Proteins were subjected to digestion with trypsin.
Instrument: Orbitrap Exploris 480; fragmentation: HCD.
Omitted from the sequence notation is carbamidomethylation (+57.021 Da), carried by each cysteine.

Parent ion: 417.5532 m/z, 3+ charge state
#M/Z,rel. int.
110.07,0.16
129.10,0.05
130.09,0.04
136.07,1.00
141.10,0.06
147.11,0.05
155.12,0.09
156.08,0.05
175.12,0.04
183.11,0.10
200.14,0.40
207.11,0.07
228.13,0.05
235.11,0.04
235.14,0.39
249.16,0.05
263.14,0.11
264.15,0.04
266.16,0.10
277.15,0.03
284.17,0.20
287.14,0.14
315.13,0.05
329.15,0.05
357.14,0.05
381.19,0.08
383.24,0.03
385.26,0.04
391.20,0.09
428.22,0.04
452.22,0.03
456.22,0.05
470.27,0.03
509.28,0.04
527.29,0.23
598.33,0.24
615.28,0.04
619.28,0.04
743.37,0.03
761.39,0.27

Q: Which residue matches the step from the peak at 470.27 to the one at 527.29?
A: Taking the difference yields 57.02, in agreement with glycine (G), residue mass 57.02.

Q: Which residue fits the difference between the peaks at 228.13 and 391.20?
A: The observed gap, 163.07, agrees with the residue mass of tyrosine (Y), 163.06.

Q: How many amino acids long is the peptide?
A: It has 11 residues.

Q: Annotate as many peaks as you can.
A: 110.07 is H immonium; 129.10 is y1-H2O; 130.09 is y1-NH3; 136.07 is Y immonium; 147.11 is y1; 200.14 is a2; 228.13 is b2; 235.14 is internal-YV-CO; 249.16 is internal-LY-CO; 263.14 is internal-YV; 264.15 is y5++; 266.16 is y2-H2O; 277.15 is internal-LY; 284.17 is y2; 381.19 is internal-GSVH; 383.24 is y3; 391.20 is b3; 470.27 is y4; 509.28 is y5-H2O; 527.29 is y5; 598.33 is y6; 743.37 is y7-H2O; 761.39 is y7

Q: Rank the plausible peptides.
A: NLYVYAGSVHK
Confidence in the match: secure

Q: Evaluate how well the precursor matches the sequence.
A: By calculation the m/z is 417.5558, which means an error of -6.2 ppm.

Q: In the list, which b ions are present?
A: b2 and b3.

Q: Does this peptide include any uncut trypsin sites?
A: Count: 0.